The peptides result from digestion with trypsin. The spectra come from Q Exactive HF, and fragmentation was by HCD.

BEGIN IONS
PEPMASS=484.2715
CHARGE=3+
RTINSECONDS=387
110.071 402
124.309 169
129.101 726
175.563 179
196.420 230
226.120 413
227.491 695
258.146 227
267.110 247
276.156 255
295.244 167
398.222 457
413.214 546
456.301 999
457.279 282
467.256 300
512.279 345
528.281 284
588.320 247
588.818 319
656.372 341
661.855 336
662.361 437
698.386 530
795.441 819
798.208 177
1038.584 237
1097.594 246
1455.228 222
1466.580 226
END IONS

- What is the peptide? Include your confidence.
  KPQSSKPSVVHEK [99%]

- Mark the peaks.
  110.071 (imm. H), 129.101 (y1-H2O), 226.120 (internal PQ), 258.146 (y2-H2O), 267.110 (internal HE), 276.156 (y2), 398.222 (y7^2), 413.214 (y3), 512.279 (y4), 528.281 (b5), 588.320 (b11^2), 588.818 (b11^2 13C), 656.372 (b6), 661.855 (y12^2), 662.361 (y12^2 13C), 698.386 (y6), 795.441 (y7), 1038.584 (b10), 1097.594 (y10)

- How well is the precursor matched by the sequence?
  The calculated m/z comes out at 484.2719, for an error of -0.9 ppm.